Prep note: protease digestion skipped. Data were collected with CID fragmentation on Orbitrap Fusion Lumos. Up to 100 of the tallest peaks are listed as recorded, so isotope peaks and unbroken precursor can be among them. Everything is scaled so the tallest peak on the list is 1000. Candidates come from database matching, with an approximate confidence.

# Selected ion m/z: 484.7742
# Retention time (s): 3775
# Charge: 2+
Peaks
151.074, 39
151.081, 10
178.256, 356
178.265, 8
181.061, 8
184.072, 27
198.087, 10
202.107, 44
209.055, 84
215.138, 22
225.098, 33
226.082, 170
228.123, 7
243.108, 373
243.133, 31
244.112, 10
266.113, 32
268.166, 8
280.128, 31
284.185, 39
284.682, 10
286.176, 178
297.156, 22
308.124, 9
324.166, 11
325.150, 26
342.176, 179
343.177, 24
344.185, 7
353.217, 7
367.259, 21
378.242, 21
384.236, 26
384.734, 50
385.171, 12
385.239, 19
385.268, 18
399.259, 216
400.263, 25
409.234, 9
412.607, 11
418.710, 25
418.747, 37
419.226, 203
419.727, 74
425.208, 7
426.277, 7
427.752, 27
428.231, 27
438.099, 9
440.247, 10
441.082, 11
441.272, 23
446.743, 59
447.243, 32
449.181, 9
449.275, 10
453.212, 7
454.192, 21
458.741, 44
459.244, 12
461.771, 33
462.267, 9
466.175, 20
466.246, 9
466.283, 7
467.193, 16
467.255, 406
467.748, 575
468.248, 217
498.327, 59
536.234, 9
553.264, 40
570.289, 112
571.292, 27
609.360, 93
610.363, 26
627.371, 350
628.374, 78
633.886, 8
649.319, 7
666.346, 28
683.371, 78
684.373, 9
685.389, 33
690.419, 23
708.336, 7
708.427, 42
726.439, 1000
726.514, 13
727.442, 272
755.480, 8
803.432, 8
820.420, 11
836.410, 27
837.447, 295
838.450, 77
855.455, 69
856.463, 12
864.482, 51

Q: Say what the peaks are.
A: 268.166 y3-H2O; 286.176 y3; 324.166 b3-H2O; 325.150 b3-NH3; 342.176 b3; 343.177 b3 iso1; 399.259 y4; 400.263 y4 iso1; 453.212 b4-H2O; 454.192 b4-NH3; 498.327 y5; 553.264 b5-NH3; 570.289 b5; 571.292 b5 iso1; 609.360 y6-H2O; 610.363 y6-H2O iso1; 627.371 y6; 628.374 y6 iso1; 666.346 b6-NH3; 683.371 b6; 684.373 b6 iso1; 820.420 b8-NH3; 837.447 b8; 838.450 b8 iso1; 855.455 y8; 856.463 y8 iso1

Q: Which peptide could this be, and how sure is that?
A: LNNEVIPGL
Estimated confidence: 99%